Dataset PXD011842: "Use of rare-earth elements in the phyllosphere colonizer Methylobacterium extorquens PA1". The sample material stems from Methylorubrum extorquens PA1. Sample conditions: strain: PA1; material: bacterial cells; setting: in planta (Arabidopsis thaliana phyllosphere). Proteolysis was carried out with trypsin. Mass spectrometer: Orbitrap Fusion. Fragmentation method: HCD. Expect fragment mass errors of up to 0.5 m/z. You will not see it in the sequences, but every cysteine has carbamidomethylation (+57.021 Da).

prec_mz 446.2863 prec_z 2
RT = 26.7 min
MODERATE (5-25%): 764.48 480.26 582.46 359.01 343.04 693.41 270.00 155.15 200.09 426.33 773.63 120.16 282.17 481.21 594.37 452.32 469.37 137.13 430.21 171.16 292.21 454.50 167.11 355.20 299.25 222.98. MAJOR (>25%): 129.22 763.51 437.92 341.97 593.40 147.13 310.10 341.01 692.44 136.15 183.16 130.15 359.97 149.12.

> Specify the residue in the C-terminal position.
Lysine, K.

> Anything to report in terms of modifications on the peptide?
Modifications to report: none.

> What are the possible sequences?
KAVLGLYK, almost certain

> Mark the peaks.
147.13 y1+; 310.10 y2+; 480.26 y4+; 593.40 y5+; 692.44 y6+; 763.51 y7+; 200.09 b2+; 299.25 b3+; 469.37 b5+; 582.46 b6+; 292.21 y2-H2O+; 183.16 b2-NH3+; 282.17 b3-NH3+; 452.32 b5-NH3+; 136.15 immonium Y; 481.21 y4+ M+1; 594.37 y5+ M+1; 693.41 y6+ M+1; 764.48 y7+ M+1

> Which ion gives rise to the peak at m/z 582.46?
m/z 582.46 corresponds to b6+, i.e. the first 6 residues (KAVLGL), charge 1+.

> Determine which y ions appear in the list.
y1, y2, y4, y5, y6 and y7.